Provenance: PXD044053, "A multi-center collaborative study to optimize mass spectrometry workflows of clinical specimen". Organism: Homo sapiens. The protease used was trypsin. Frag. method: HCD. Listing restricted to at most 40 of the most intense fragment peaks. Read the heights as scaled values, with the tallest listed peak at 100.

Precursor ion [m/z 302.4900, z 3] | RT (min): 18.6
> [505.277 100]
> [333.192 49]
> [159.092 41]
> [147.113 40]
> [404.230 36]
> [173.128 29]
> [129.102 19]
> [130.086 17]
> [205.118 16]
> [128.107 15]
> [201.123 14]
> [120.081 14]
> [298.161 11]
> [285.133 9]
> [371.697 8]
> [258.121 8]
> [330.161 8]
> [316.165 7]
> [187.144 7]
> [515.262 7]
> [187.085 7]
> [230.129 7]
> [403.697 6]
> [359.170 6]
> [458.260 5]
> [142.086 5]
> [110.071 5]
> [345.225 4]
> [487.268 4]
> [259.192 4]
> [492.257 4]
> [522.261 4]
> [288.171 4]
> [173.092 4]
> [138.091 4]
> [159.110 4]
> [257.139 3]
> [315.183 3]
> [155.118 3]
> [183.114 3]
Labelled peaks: 147.113 (y(1)); 522.261 (y(4)); 330.161 (y(5) 2+); 403.697 (y(6) 2+); 129.102 (y(1)-H2O); 130.086 (y(1)-NH3); 458.260 (y(4)-CH4SO); 298.161 (y(5)-CH4SO 2+); 371.697 (y(6)-CH4SO 2+); 110.071 (immonium H); 120.081 (immonium F)
Proposed peptide: VFHM[+15.9949]LDK
Match confidence: 0.98
Modified residues: oxidation on M4 | Chemical formula: C41H64N10O11S | Error: +0.5 ppm | Explained intensity: 25% | Backbone bonds with an ion: 4 of 6 | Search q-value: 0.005 | Taxon: Homo sapiens